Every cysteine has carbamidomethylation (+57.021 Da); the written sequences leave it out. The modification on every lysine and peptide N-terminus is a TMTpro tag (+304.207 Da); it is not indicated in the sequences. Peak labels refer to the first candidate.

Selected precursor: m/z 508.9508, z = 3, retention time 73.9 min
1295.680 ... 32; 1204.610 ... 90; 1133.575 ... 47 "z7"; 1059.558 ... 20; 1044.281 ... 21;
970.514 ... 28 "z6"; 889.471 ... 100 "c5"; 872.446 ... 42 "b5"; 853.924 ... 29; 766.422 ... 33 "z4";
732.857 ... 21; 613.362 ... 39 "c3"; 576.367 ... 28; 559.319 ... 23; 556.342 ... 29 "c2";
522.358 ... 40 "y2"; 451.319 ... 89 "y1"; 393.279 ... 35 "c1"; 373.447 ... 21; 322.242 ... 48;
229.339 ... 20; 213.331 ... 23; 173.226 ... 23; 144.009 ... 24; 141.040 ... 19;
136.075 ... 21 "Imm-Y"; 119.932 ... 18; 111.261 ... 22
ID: AYGFEMAK [99%]
Modifications: only the fixed ones
Chemical formula: C58[13C]14H111N11[15N]4O18S
Calculated monoisotopic mass: 1523.8303 Da
Matched intensity: 51%
Backbone bonds with an ion: 7 of 7
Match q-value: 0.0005
Source protein: Versican core protein (VCAN, P13611)
Protein positions: 2405-2412
Organism: Homo sapiens
Order taken from the database: none

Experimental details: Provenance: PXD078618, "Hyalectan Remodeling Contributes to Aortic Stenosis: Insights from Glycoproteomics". Material from Homo sapiens was analysed. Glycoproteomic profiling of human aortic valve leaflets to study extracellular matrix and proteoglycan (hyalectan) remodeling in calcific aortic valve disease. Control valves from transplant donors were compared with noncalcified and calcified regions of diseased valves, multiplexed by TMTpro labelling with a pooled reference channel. For digestion, trypsin was used. Acquired on Orbitrap Ascend with EThcD.